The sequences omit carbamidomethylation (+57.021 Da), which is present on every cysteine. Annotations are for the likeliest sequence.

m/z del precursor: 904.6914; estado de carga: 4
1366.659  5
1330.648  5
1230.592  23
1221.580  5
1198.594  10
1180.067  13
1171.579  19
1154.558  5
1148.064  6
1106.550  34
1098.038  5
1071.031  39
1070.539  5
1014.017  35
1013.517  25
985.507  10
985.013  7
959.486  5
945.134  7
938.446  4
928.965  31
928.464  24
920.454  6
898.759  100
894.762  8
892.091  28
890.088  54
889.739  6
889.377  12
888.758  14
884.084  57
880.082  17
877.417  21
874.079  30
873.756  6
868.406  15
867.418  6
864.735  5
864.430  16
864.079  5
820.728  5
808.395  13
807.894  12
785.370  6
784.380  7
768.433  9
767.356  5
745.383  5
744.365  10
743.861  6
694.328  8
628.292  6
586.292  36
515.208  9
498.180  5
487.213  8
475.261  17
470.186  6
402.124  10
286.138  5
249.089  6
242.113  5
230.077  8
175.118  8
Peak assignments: y1 (175.12), y4 (475.26), y10 (1171.58), y10²⁺ (586.29), y12²⁺ (694.33), y13²⁺ (743.86), y14²⁺ (807.89), y15²⁺ (864.43), y16²⁺ (928.46), y17²⁺ (985.01), y18²⁺ (1013.52), y19²⁺ (1071.03), y20²⁺ (1106.55), y21²⁺ (1180.07), y22²⁺ (1230.59), y22³⁺ (820.73), y24²⁺ (1330.65), b2 (230.08), b4 (402.12), b5 (515.21), b6 (628.29), b8 (784.38), y10-NH3 (1154.56), y20-NH3²⁺ (1098.04), y21-CH4SO²⁺ (1148.06), y22-CH4SO²⁺ (1198.59), y22-H2O²⁺ (1221.58), b5-NH3 (498.18), b8-NH3 (767.36), b9-H2O (867.42), b9-NH3 (868.41), a5 (487.21), internal TM[Oxidation] (249.09), internal DGL (286.14), y13²⁺ M+1 (744.37), y14²⁺ M+1 (808.40), y16²⁺ M+1 (928.97), y17²⁺ M+1 (985.51), y18²⁺ M+1 (1014.02)
Rank 1: NDDGLLGVTASITM[Oxidation]AN[Deamidated]GIQLQVTDPDRNVDTAQR
ID confidence: 0.98
Runners-up: none
Modified residues: oxidation on M14 and deamidation on N16
Bonds covered: 20 of 33
Organism: Nitrososphaera viennensis
Neutral mass: 3614.736 Da
Order not fixed by the main ion series: N1-D2, D3-G4, G7-V8, T9-A10, S11-I12, T23-D24, P25-D30, T31-Q33

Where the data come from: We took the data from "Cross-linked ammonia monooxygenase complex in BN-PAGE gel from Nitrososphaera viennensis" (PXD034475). Taxonomy: Nitrososphaera viennensis EN76. Experimental condition: strain: EN76; material: membrane protein complex (ammonia monooxygenase band); treatment: DSSO cross-linking; medium: freshwater medium with ammonium chloride and pyruvate, continuous culture; extract: DDM membrane extract, BN-PAGE band 7. The enzyme used for digestion was trypsin. Measured on Q Exactive HF (HCD).